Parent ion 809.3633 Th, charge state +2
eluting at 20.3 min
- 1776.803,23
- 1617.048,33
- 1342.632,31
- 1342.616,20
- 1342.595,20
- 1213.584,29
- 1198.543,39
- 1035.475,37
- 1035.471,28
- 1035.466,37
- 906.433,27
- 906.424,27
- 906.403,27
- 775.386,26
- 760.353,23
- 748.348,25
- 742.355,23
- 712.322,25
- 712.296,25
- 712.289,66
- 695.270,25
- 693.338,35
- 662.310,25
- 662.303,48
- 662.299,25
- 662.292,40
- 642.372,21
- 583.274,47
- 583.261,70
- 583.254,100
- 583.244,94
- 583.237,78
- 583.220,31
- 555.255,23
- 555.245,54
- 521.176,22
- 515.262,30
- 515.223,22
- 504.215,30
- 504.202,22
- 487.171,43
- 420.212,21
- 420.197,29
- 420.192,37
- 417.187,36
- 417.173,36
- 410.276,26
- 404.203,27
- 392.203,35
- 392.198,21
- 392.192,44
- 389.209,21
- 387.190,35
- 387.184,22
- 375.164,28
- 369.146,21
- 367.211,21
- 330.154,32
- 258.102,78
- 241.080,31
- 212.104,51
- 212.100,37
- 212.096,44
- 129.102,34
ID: [-17.0265]-QPPNYEMLKEEQE
Conf.: high, 99%
Other candidates: nothing close
PTMs: cyclisation to pyroglutamate on the N-terminus
Chemical formula: C70H104N16O26S
Precursor mass error: +5.7 ppm
Explained intensity: 19%
Bond coverage: 6 of 12
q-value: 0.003
Measured neutral mass: 1616.712 Da
Labelled peaks:
- 1776.803,23 (n/a)
- 1617.048,33 (n/a)
- 1342.632,31 (n/a)
- 1342.616,20 (n/a)
- 1342.595,20 (b11+)
- 1213.584,29 (n/a)
- 1198.543,39 (y9+)
- 1035.475,37 (n/a)
- 1035.471,28 (n/a)
- 1035.466,37 (y8+)
- 906.433,27 (n/a)
- 906.424,27 (y7+)
- 906.403,27 (n/a)
- 775.386,26 (y6+)
- 760.353,23 (n/a)
- 748.348,25 (n/a)
- 742.355,23 (n/a)
- 712.322,25 (n/a)
- 712.296,25 (b6+)
- 712.289,66 (n/a)
- 695.270,25 (b6-NH3+)
- 693.338,35 (n/a)
- 662.310,25 (n/a)
- 662.303,48 (n/a)
- 662.299,25 (y5+)
- 662.292,40 (n/a)
- 642.372,21 (n/a)
- 583.274,47 (n/a)
- 583.261,70 (n/a)
- 583.254,100 (b5+)
- 583.244,94 (n/a)
- 583.237,78 (n/a)
- 583.220,31 (n/a)
- 555.255,23 (a5+)
- 555.245,54 (n/a)
- 521.176,22 (n/a)
- 515.262,30 (n/a)
- 515.223,22 (n/a)
- 504.215,30 (n/a)
- 504.202,22 (n/a)
- 487.171,43 (n/a)
- 420.212,21 (n/a)
- 420.197,29 (n/a)
- 420.192,37 (b4+)
- 417.187,36 (n/a)
- 417.173,36 (n/a)
- 410.276,26 (n/a)
- 404.203,27 (n/a)
- 392.203,35 (n/a)
- 392.198,21 (n/a)
- 392.192,44 (a4+)
- 389.209,21 (n/a)
- 387.190,35 (n/a)
- 387.184,22 (n/a)
- 375.164,28 (n/a)
- 369.146,21 (n/a)
- 367.211,21 (n/a)
- 330.154,32 (n/a)
- 258.102,78 (n/a)
- 241.080,31 (n/a)
- 212.104,51 (n/a)
- 212.100,37 (n/a)
- 212.096,44 (n/a)
- 129.102,34 (n/a)

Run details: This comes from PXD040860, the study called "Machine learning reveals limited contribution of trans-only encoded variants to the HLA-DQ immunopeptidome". Organism(s): Homo sapiens. Experimental condition: run type: fraction series; strain: IHW09023; material: HLA-homozygous B lymphoblastoid cells; medium: RPMI with 15% fetal bovine serum and sodium pyruvate; extract: HLA-DQ-bound peptides (SPVL3 antibody affinity eluate); fraction: RP-HPLC fraction 20. The peptides were analyzed without enzymatic digestion. The spectra were recorded on TripleTOF 5600.